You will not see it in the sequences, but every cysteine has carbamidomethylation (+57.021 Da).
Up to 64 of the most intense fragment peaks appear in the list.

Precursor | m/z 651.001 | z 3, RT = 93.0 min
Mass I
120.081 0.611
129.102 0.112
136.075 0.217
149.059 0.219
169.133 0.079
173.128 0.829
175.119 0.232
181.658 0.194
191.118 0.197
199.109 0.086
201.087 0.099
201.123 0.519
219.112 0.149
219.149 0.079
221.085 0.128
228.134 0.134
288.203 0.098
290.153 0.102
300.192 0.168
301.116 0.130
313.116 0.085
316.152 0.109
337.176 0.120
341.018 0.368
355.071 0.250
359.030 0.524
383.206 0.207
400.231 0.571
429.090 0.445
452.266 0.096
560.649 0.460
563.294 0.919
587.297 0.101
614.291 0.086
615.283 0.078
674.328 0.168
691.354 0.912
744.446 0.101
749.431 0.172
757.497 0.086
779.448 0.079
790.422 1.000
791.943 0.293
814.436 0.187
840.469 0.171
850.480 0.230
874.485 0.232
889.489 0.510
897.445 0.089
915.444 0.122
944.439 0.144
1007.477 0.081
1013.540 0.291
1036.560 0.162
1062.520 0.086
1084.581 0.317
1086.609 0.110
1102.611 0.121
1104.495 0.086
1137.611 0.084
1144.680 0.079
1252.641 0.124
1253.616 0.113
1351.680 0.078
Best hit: SLVANDVDTFVVQYPQR
P(correct): 99%
Mods: none; Elemental formula: C87H135N23O28; Intensity explained: 52%; Bond coverage: 11 of 16; Protein: Phenyloxazoline synthase MbtB (mbtB, P9WQ63); Protein's organism: Mycobacterium tuberculosis; Neutral mass: 1949.981 Da
Peak annotations: 120.081 is immonium F; 136.075 is immonium Y; 173.128 is a2; 175.119 is y1; 201.123 is b2; 228.134 is internal-VQ; 300.192 is b3; 301.116 is internal-AND; 316.152 is internal-VDT; 383.206 is y3-NH3; 400.231 is y3; 563.294 is y4; 674.328 is y5-NH3; 691.354 is y5; 790.422 is y6; 889.489 is y7; 915.444 is b9; 1036.560 is y8; 1062.520 is b10; 1137.611 is y9; 1252.641 is y10

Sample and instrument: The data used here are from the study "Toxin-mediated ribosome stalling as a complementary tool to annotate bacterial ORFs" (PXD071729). The biological material was derived from Mycobacterium tuberculosis H37Rv. For digestion, trypsin was used. The spectra were recorded on Orbitrap Eclipse.